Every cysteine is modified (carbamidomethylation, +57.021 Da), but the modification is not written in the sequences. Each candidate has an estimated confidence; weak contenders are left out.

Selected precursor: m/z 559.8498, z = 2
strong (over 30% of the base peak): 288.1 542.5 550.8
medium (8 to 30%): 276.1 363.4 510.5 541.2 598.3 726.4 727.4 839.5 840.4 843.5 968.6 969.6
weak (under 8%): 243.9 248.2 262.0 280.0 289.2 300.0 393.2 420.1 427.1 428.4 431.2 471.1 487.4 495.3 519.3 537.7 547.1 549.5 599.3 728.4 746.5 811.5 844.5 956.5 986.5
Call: R(+6.02)LPPQQIEK(+4.03)
Confidence: near certain
Mods: a heavy SILAC label on R1 and a SILAC label on K9
Elemental formula: C43[13C]6H81[2H]4N15O14
Theoretical neutral mass: 1117.6853 Da
Backbone bonds with an ion: 7 of 8
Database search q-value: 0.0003
Species: Homo sapiens
Precursor neutral mass: 1117.685 Da
Peak assignments: y2 (280.0) | y3 (393.2) | y6 (746.5) | y7 (843.5) | y8 (956.5) | b2 (276.1) | b5 (598.3) | b6 (726.4) | b7 (839.5) | b8 (968.6) | a2 (248.2) | a7 (811.5) | prec-H2O 2+ (550.8) | b5 iso1 (599.3) | b6 iso1 (727.4) | b7 iso1 (840.4) | y7 iso1 (844.5) | b8 iso1 (969.6)

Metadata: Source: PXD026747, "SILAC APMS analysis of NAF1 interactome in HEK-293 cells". The sample under study is from Homo sapiens. Affinity purification of GFP-tagged H/ACA RNP proteins (NAF1, NHP2, GAR1) from inducible HEK293 cells with SILAC labelling against control cells without the tagged protein. The aim is to map the interactome and the assembly intermediates of box H/ACA RNPs. The sample: strain: Flp-In T-REx 293; material: cells; time: 3 h induction. Cleaved with trypsin. Tandem mass spectra were obtained on LTQ Orbitrap Elite. MS2 resolution: low (0.5 m/z tolerance).